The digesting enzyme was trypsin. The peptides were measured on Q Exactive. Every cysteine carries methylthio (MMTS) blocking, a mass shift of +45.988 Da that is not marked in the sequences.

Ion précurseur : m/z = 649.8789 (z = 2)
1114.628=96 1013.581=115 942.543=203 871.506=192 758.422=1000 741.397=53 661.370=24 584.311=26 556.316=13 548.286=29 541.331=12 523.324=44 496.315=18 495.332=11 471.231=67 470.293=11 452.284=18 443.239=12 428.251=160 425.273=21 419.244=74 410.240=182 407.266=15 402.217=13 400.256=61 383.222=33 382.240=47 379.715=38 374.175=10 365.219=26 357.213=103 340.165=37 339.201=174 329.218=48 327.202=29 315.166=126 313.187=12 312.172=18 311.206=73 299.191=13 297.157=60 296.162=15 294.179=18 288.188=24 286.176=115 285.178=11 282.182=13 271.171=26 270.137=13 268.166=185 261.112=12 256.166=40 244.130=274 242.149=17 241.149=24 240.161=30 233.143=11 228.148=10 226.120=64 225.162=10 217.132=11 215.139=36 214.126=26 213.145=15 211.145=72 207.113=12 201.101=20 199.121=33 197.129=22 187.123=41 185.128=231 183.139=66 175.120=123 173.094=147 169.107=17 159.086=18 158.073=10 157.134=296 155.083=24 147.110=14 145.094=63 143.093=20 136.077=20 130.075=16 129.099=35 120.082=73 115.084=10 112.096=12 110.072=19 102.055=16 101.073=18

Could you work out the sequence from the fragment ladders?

For the precursor at m/z 649.8789 in charge state 2+, the neutral mass is 1297.743 Da.

y ladder as read from the C-terminus, with water plus a proton (19.018) as the base:
y1 175.120: +156.102 = R
y3 419.244: +244.124 = perhaps F + P, or L/I + M (order unknown)
y4 548.286: +129.042 = E
y5 661.370: +113.084 = L/I
y6 758.422: +97.052 = P
y7 871.506: +113.084 = L/I
y8 942.543: +71.037 = A
y9 1013.581: +71.038 = A
y10 1114.628: +101.047 = T
Spacing between the final y ion and MH+: 184.12 = perhaps A + L/I (order unknown)

The b-ion series, read from the N-terminus, with a start of 1.007 (one proton):
b2 185.128: +184.121 = perhaps A + L/I (order unknown)
b3 286.176: +101.048 = T
b4 357.213: +71.037 = A
b5 428.251: +71.038 = A
b6 541.331: +113.080 = L/I

Combined: (184.121 Da)TAALPLE(244.124 Da)R. These steps give only the mass of each gap. I and L are not distinguished.

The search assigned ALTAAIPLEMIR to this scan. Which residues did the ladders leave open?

AL accounts for the 184.121 gap (calc. 184.121).
MI accounts for the 244.124 gap (calc. 244.125).
Peptide mass: 1297.743 Da (calculated).

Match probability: 99%
Annotated peaks: y1+ (175.120), y3+ (419.244), y4+ (548.286), y5+ (661.370), y6+ (758.422), y6++ (379.715), y7+ (871.506), y8+ (942.543), y9+ (1013.581), y10+ (1114.628), b2+ (185.128), b3+ (286.176), b4+ (357.213), b5+ (428.251), b6+ (541.331), y3-NH3+ (402.217), y6-NH3+ (741.397), b3-H2O+ (268.166), b4-H2O+ (339.201), b5-H2O+ (410.240), b6-H2O+ (523.324), a2+ (157.134), a4+ (329.218), a5+ (400.256), internal TA-H2O (155.083), internal TA (173.094), internal LT-H2O (197.129), internal IP (211.145), internal LT (215.139), internal TAA-H2O (226.120), internal TAA (244.130), internal AAI (256.166), internal AIP (282.182), internal LEM (374.175), internal PLEMI (584.311), imm(E) (102.055)